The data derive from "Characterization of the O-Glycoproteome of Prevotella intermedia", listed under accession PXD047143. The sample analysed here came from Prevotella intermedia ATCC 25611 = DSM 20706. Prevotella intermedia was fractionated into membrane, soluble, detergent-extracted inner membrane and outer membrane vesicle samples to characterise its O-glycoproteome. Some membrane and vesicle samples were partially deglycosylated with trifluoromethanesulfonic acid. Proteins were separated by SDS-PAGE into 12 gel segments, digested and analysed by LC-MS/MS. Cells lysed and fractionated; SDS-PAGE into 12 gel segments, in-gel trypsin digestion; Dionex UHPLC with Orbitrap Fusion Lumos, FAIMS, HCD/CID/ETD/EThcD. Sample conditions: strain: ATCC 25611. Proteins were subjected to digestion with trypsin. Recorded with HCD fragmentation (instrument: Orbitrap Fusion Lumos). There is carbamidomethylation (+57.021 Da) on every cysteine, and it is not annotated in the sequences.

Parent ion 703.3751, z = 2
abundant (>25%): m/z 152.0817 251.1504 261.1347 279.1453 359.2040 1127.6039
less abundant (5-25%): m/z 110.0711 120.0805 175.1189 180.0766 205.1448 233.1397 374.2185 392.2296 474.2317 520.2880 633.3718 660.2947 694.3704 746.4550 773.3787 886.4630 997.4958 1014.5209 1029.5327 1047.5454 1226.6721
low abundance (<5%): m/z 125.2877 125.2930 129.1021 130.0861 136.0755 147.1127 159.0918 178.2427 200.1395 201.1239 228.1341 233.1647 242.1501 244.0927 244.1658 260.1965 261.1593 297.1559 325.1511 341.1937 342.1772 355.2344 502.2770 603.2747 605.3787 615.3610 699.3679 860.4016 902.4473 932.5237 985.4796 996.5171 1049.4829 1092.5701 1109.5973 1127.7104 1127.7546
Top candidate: [+42.0106]-HVLQLLGEDPSR
Reliability: favoured
Close rivals: nothing close
Precursor neutral mass: 1404.736 Da
Marked peaks:
  175.12 y(1)
  359.20 y(3)
  474.23 y(4)
  603.27 y(5)
  660.29 y(6)
  773.38 y(7)
  886.46 y(8)
  1014.52 y(9)
  1127.60 y(10)
  1226.67 y(11)
  180.08 b(1)
  279.15 b(2)
  392.23 b(3)
  520.29 b(4)
  633.37 b(5)
  746.46 b(6)
  932.52 b(8)
  1047.55 b(9)
  341.19 y(3)-18
  342.18 y(3)-17
  996.52 y(9)-18
  997.50 y(9)-17
  1109.60 y(10)-18
  261.13 b(2)-18
  374.22 b(3)-18
  502.28 b(4)-18
  615.36 b(5)-18
  1029.53 b(9)-18
  152.08 a(1)
  251.15 a(2)
  605.38 a(5)
  694.37 parent-18(2+)
  242.15 LQ internal
  355.23 LQL internal
  110.07 immonium H